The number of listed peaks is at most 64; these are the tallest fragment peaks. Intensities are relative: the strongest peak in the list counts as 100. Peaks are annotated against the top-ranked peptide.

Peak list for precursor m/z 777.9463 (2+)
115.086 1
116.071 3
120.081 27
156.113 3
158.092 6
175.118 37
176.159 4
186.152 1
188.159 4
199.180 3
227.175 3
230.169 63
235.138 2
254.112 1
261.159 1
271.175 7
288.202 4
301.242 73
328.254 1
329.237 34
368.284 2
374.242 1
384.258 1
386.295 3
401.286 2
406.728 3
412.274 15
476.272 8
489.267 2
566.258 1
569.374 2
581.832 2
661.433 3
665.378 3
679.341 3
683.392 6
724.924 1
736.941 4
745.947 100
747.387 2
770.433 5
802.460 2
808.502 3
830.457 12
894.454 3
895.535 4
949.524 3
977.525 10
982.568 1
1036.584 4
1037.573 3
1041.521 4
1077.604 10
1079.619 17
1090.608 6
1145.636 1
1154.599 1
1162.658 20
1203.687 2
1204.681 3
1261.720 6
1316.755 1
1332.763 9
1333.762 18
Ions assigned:
175.118,y1 +R
288.202,y2 +L
401.286,y3 +L
661.433,y5 +FL
808.502,y6 +F
895.535,y7 +S
982.568,y8 +S
1079.619,y9 +P
329.237,b1 +[+229.1629]-V
476.272,b2 +M[+15.9949]
747.387,b5 +PSS
894.454,b6 +F
1041.521,b7 +F
1154.599,b8 +L
158.092,y1-NH3
271.175,y2-NH3
384.258,y3-NH3
1162.658,y10-CH4SO
412.274,b2-CH4SO
683.392,b5-CH4SO
830.457,b6-CH4SO
977.525,b7-CH4SO
1090.608,b8-CH4SO
1203.687,b9-CH4SO
301.242,a1
745.947,parent-CH4SO²⁺
199.180,LL-CO internal
227.175,LL internal
261.159,FL internal
374.242,FLL internal
566.258,PSSFF internal
679.341,PSSFFL internal
120.081,imm F
230.169,intact tag
1204.681,b9-CH4SO+i
Sequences that fit:
- [+229.1629]-VM[+15.9949]PSSFFLLLR (prob. 0.99)
Mods: a TMT 6/10/11-plex tag on the N-terminus and oxidation on M2; Calculated monoisotopic mass: 1553.8843 Da; Error: -4.0 ppm; Matched intensity: 82%; Cleavages seen: 10 of 10; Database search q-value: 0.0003; Taxon: Mus musculus; Precursor neutral mass: 1553.878 Da; Residues whose order the peaks leave open: none

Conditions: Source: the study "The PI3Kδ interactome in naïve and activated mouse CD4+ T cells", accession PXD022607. Source species: Mus musculus. Conditions of this sample: material: CD4+ T cell blasts; extract: streptavidin affinity purification; mixed: p110δ-AviTag vs control pull-down, unstimulated vs TCR-stimulated. The protease here was trypsin. Data were collected with HCD fragmentation on Q Exactive Plus.